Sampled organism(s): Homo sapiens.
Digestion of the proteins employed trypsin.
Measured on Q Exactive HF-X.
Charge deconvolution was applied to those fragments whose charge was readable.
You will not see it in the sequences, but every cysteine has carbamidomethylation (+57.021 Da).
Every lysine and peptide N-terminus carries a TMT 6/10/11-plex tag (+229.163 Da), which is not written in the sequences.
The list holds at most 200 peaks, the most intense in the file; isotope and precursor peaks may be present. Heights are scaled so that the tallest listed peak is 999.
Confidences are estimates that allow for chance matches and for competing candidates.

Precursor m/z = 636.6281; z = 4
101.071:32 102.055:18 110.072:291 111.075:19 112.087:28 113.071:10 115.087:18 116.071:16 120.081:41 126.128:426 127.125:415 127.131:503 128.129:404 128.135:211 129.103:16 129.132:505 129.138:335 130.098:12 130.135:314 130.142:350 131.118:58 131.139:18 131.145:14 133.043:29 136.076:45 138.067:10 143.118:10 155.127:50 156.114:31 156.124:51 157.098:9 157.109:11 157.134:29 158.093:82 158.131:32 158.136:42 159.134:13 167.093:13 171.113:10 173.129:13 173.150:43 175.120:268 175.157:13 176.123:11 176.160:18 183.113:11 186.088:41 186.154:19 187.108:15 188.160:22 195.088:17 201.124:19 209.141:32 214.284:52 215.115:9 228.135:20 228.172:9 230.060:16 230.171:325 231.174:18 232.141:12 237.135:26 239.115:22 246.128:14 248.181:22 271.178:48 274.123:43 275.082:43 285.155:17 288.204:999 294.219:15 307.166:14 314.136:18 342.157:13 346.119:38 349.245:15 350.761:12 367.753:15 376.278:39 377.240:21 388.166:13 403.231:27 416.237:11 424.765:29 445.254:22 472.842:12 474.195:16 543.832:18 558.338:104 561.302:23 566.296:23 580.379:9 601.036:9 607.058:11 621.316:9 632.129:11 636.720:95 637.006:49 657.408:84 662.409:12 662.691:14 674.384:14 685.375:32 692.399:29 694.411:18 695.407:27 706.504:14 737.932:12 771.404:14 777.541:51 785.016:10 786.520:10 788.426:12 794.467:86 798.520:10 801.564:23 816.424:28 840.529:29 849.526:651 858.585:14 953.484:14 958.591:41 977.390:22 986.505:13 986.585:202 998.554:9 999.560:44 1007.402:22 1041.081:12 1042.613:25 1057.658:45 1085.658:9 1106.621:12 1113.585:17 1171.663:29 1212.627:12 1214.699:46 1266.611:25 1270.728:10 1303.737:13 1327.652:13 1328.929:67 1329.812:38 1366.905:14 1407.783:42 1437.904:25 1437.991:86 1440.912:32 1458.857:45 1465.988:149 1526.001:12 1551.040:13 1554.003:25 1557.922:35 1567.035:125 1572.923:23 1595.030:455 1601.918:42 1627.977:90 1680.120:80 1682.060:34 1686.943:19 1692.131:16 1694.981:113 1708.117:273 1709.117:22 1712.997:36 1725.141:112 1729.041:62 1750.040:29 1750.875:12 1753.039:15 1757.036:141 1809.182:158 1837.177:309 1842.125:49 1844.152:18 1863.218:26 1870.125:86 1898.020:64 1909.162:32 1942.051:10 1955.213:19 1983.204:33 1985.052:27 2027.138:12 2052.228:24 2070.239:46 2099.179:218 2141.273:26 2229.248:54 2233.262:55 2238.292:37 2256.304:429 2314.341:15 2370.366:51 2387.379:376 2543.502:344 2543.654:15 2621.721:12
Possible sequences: {"FKDHVEGKQILSADLR": "99%"}
Monoisotopic mass: 2542.4840 Da | Error: -0.3 ppm | Intensity explained: 60% | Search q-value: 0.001 | Protein: Puromycin-sensitive aminopeptidase (NPEPPS, P55786) | Location: 729-744 | Organism: Homo sapiens | Observed mass: 2542.483 Da | Residues whose order the peaks leave open: G7-Q9
Fragment ions:
288.20	y2
849.53	b3
129.13	tag reporter
127.13	tag reporter
2256.30	b14
126.13	tag reporter
127.13	tag reporter
128.13	tag reporter
130.14	tag reporter
2543.50	precursor
129.14	tag reporter
230.17	intact tag
130.14	tag reporter
110.07	immonium H
175.12	y1
128.14	tag reporter
986.59	b4
1757.04	b9
1694.98	y13
1870.13	b10
158.09	y1-NH3
1729.04	a9
1842.13	a10
271.18	y2-NH3
1214.70	b6
2070.24	b12
1458.86	y11
1057.66	a5
958.59	a4
120.08	immonium F
1329.81	y10
2238.29	b14-H2O
1557.92	y12
1983.20	b11
101.07	immonium Q
209.14	int HV-CO
112.09	immonium R-NH3
403.23	y3
2141.27	b13
237.14	int HV
2052.23	b12-H2O
561.30	y5
377.24	b1
1955.21	a11
201.12	int LS
111.08	immonium H isotope
231.17	intact tag isotope
131.14	tag reporter
102.06	immonium E
349.25	a1
367.75	b2++
131.15	tag reporter
674.38	y6
706.50	a2
173.13	int LS-CO
632.13	precursor-H2O++++
176.12	y1 isotope
157.11	y1-H2O
183.11	int LS-H2O
1085.66	b5